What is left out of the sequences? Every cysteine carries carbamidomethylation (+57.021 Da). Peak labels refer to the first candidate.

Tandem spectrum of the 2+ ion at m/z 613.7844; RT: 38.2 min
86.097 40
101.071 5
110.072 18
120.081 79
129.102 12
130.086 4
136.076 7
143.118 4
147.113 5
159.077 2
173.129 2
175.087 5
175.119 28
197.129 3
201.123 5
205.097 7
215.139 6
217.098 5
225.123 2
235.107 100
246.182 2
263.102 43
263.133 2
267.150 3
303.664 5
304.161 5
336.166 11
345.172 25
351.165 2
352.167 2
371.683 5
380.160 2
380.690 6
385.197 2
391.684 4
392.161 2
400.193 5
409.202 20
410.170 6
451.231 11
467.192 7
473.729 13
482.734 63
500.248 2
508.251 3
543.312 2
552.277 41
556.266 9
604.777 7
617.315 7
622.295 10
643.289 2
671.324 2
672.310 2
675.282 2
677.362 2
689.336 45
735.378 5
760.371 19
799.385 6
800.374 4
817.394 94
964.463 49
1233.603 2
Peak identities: y1 (175.119), y2 (304.161), y3 (451.231), y4 (552.277), y5 (689.336), y5^2 (345.172), y6 (760.371), y6^2 (380.690), y7 (817.394), y7^2 (409.202), y8 (964.463), y8^2 (482.734), y9^2 (556.266), b2 (263.102), b3 (410.170), b4 (467.192), b6 (675.282), y5-H2O (671.324), y5-NH3 (672.310), y5-H2O^2 (336.166), y6-H2O^2 (371.683), y7-H2O (799.385), y7-NH3 (800.374), y7-H2O^2 (400.193), y8-H2O^2 (473.729), b3-H2O (392.161), a2 (235.107), precursor-H2O^2 (604.777), internal FG (205.097), internal FFG (352.167), Imm-H (110.072), Imm-F (120.081)
Shortlist:
1) DFFGAHTFER	very strong
Chemical formula: C57H75N15O16; Calculated mass: 1225.5516 Da; Precursor mass error: +2.1 ppm; Precursor neutral mass: 1225.554 Da

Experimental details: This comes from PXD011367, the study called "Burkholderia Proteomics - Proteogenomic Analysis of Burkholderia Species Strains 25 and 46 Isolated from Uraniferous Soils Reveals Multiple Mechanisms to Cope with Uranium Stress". The material is from Burkholderia sp. H5.7(2011). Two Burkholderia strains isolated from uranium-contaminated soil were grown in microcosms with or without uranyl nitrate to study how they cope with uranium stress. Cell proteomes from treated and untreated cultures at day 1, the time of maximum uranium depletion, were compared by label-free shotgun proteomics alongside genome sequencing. Recorded for this sample: strain: SRS-46; genome: SAMN08567954; material: cells; treatment: uranyl nitrate; dose: 1000 µM uranium; time: 1 day; medium: 4 M medium with 0.04% yeast extract. Proteolysis: trypsin. Spectrometer: Q Exactive.